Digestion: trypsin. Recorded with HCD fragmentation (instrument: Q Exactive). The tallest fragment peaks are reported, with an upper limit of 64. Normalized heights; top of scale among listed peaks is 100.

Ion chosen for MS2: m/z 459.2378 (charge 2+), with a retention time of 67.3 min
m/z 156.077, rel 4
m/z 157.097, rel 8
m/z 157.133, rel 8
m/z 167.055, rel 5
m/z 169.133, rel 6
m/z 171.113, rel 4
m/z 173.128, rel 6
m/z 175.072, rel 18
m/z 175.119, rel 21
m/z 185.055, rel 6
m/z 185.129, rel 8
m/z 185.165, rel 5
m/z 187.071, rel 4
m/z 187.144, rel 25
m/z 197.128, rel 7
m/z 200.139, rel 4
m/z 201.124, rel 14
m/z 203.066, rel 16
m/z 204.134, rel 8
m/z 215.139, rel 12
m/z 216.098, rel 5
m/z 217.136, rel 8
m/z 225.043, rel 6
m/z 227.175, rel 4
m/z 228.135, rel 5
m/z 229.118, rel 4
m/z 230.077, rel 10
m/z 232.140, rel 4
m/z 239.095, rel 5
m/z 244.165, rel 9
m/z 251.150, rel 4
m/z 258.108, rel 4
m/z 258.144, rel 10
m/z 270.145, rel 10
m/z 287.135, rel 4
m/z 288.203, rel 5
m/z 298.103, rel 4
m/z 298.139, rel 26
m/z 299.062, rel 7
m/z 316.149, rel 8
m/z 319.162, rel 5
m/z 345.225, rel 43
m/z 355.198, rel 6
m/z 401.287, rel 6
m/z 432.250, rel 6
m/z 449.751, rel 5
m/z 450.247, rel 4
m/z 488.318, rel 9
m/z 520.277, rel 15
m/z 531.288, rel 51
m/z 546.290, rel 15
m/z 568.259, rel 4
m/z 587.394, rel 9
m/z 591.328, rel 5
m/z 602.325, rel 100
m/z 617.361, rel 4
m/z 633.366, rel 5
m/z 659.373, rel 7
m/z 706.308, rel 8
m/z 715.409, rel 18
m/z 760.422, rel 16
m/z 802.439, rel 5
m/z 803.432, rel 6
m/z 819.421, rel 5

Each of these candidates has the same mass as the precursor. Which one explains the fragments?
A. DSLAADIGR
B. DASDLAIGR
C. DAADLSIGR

A - DSLAADIGR.

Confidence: firm, 99%
Explained peaks: 175.119 y1+, 232.140 y2+, 345.225 y3+, 531.288 y5+, 602.325 y6+, 715.409 y7+, 802.439 y8+, 203.066 b2+, 316.149 b3+, 185.055 b2-H2O+, 298.139 b3-H2O+, 175.072 a2+, 157.133 int LA-CO, 171.113 int IG, 173.128 int SL-CO, 185.129 int LA, 187.071 int AD, 201.124 int SL, 229.118 int DI, 258.108 int AAD